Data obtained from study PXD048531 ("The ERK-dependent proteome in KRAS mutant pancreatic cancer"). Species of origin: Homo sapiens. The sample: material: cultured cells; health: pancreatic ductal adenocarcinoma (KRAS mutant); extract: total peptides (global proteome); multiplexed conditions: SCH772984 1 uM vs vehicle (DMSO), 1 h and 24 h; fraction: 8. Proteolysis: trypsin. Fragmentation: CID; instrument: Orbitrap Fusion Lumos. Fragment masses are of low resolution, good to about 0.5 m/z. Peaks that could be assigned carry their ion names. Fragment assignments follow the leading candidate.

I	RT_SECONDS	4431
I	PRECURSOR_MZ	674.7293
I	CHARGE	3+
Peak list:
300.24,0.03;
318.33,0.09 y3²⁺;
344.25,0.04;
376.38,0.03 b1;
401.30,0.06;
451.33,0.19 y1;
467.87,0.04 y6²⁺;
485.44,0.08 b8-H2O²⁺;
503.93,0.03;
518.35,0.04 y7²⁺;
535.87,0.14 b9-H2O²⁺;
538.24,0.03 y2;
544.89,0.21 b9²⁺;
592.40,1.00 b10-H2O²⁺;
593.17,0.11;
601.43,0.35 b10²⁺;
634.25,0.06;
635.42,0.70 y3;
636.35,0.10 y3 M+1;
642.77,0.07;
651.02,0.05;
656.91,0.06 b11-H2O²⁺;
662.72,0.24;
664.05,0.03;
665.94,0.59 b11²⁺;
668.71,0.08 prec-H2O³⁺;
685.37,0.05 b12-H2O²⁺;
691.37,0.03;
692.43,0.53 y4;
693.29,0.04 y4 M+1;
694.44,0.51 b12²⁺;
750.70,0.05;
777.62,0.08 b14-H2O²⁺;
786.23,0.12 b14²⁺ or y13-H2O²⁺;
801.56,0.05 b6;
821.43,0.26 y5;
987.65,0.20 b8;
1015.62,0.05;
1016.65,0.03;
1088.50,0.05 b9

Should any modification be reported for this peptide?
Affirmative: a TMTpro tag on the N-terminus and a TMTpro tag on K15.

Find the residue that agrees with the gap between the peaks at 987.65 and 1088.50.
Measured gap 100.85 versus residue mass 101.05: a match to threonine (T).

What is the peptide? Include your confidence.
(+304.21)-AGPGTLSVTIEGPSK(+304.21) - 99%

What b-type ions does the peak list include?
b1, b6, b8, b9, b10, b11 and b12.